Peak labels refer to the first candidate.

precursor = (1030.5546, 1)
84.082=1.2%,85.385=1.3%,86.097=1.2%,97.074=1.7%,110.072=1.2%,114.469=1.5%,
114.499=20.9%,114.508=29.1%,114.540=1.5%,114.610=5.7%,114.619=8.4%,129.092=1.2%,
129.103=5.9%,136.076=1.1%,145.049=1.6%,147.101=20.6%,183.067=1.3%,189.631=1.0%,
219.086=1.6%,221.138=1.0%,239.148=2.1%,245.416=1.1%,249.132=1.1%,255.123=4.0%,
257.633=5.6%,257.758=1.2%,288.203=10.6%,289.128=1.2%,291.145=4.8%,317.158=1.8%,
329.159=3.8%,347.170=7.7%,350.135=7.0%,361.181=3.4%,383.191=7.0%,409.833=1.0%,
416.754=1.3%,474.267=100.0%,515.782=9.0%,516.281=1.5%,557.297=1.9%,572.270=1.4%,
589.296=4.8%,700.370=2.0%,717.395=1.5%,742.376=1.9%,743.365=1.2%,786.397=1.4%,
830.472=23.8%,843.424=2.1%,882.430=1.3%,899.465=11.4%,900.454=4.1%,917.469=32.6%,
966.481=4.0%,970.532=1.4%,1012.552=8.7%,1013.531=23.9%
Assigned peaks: 288.203 is y2 +RL, 474.267 is y4 +GE, 589.296 is y5 +D, 717.395 is y6 +K, 830.472 is y7 +I, 557.297 is b5, 743.365 is b7 +GE, 899.465 is b8 +R, 572.270 is y5-NH3, 700.370 is y6-NH3, 882.430 is b8-NH3, 1012.552 is parent-H2O, 1013.531 is parent-NH3, 84.082 is K-NH3 immonium, 86.097 is L/I immonium
Candidates, best first: {"AEIKDGERL": "99%"}
Chemical formula: C43H75N13O16
Calculated mass: 1029.5455 Da
Precursor error: +1.8 ppm
Bonds covered: 6 of 8
Species: Homo sapiens
Neutral mass: 1029.547 Da

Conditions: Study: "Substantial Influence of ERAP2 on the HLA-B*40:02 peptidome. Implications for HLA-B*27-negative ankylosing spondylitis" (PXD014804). Source species: Homo sapiens. Experimental condition: strain: HMy2.C1R transfected with HLA-B*40:02; material: B lymphoblastoid cells; extract: HLA class I-bound peptides (W6/32 immunoaffinity, acid elution). Digestion: none; peptides measured without protease treatment. Recorded with HCD fragmentation (instrument: Q Exactive).